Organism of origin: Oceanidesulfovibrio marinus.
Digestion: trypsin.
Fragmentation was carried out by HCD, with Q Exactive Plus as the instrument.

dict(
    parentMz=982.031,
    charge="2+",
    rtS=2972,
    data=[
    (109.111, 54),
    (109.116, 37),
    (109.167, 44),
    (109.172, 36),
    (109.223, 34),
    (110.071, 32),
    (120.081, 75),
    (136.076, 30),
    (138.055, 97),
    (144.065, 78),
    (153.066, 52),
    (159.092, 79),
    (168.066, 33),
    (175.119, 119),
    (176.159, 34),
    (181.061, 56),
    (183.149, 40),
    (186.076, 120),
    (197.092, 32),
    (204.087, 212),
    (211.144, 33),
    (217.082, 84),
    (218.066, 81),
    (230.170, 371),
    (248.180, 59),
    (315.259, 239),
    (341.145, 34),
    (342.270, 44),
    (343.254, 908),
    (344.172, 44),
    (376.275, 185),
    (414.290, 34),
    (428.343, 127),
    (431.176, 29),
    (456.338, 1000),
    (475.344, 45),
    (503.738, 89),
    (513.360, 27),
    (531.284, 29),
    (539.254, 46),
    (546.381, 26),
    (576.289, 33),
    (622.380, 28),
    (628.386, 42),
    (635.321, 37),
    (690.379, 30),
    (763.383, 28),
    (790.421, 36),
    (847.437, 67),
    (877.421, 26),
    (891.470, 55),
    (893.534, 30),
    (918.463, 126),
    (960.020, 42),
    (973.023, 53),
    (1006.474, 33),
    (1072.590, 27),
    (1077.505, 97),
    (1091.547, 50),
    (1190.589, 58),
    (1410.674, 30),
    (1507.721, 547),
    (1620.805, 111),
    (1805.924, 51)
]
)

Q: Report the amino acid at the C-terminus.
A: Residue: arginine (R).

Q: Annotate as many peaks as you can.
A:
456.338,b2
343.254,b1
1507.721,y13
230.170,cleaved tag
315.259,a1
428.343,a2
175.119,y1
1620.805,y14
159.092,imm. W
891.470,y7
973.023,prec-H2O++
1091.547,y9
344.172,y2-NH3
183.149,internal-IP-CO
790.421,y6
211.144,internal-IP
576.289,y4
1410.674,y12
1072.590,b8

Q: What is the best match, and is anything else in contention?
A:
1. [TMT6plex]-IIPSTMAETTISQWR, probability 99%

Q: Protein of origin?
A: Riboflavin synthase (E8L03_06635, A0ABX6NF11), residues 165 to 179.

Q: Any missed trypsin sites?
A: No site was missed.

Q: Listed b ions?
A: b1, b2 and b8.